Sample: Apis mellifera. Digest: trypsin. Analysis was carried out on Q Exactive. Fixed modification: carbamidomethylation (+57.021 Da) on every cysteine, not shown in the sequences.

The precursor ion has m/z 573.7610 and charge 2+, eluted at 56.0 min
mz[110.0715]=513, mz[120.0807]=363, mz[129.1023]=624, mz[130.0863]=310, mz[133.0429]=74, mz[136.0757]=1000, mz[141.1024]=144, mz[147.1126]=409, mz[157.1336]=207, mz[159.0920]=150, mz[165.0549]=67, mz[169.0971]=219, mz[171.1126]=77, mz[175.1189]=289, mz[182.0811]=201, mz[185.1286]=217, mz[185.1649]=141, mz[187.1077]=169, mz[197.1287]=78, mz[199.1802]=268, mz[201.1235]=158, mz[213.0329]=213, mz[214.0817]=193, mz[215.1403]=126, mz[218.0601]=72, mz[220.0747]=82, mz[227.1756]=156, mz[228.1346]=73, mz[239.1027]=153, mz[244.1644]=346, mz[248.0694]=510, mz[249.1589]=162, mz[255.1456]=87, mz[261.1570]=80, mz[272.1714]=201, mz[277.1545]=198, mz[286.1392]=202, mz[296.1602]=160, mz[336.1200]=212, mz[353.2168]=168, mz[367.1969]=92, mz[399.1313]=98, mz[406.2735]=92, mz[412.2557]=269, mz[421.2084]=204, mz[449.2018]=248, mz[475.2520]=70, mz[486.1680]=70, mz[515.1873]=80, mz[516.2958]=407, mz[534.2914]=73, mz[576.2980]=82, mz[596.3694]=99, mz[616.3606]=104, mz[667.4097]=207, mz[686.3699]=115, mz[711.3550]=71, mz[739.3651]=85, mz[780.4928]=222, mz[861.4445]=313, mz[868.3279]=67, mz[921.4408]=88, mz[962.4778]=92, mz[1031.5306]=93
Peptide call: LGDYLVSCGY, confident
Modifications: only the fixed ones | Chemical formula: C51H75N11O17S | Share of listed intensity explained: 19% | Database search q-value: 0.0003 | Observed mass: 1145.507 Da | Stretches of unproven order: L1-G2, L5-V6
Fragment assignments:
133.0429,Imm-C(cam)
136.0757,Imm-Y
171.1126,b(2)
182.0811,y(1)
239.1027,y(2)
286.1392,b(3)
399.1313,y(3)
421.2084,a(4)
449.2018,b(4)
486.1680,y(4)